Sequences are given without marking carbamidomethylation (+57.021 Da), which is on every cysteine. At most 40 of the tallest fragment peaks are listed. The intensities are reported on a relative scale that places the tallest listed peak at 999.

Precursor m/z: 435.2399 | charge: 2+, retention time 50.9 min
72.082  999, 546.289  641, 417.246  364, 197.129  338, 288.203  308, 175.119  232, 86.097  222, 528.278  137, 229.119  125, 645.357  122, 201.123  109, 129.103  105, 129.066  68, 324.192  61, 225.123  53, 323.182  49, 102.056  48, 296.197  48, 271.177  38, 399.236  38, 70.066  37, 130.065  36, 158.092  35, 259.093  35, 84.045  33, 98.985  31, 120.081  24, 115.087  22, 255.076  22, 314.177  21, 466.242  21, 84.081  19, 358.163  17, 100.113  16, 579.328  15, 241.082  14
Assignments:
72.08 → Imm-V
84.05 → a1
86.10 → Imm-L/I
102.06 → Imm-E
158.09 → y1-17
175.12 → y1
197.13 → a2
201.12 → int. VE-28
225.12 → b2
229.12 → int. VE
241.08 → int. EE-18
259.09 → int. EE
271.18 → y2-17
288.20 → y2
296.20 → a3
314.18 → y5-18(2+)
323.18 → y5(2+)
324.19 → b3
358.16 → int. VEE
399.24 → y3-18
417.25 → y3
528.28 → y4-18
546.29 → y4
645.36 → y5
Candidates:
1. [-17.0265]-QIVEELR (near certain, 99%)
Mods: cyclisation to pyroglutamate on the N-terminus
Elemental formula: C38H64N10O13
Matched intensity: 91%
Cleavages seen: 5 of 6
Protein match: ATP synthase subunit b (atpF, Q0RDB0)
Protein positions: 107-113
Neutral mass: 868.465 Da

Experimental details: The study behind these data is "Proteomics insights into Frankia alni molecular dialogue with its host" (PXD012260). Source species: Frankia alni ACN14a. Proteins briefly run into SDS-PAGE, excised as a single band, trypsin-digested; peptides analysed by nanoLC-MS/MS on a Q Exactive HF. Sample details: strain: ACN14a. Protease used: trypsin.